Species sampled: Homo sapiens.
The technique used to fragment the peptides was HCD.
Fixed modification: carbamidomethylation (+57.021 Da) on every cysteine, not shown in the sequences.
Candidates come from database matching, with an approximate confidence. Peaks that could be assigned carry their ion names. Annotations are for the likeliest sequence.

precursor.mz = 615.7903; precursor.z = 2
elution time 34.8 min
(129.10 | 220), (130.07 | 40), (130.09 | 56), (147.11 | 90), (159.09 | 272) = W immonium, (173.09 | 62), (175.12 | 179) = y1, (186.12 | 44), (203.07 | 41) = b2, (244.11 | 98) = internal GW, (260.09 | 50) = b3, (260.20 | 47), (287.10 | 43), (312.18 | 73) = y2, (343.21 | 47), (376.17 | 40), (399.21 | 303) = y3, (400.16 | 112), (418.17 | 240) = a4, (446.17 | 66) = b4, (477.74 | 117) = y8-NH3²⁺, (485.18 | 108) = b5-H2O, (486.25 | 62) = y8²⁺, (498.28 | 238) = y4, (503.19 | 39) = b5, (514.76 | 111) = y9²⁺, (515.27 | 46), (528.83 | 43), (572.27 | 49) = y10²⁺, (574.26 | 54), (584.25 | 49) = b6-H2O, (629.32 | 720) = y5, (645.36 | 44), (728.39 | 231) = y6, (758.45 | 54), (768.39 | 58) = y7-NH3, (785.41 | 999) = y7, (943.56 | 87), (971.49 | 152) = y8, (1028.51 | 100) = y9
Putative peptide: SN(+0.98)GWGVMVSHR
Chance of being right: 0.99
PTMs: deamidation on N2; Chemical formula: C52H79N17O16S; Matched intensity: 79%; Measured neutral mass: 1229.566 Da; Order taken from the database: none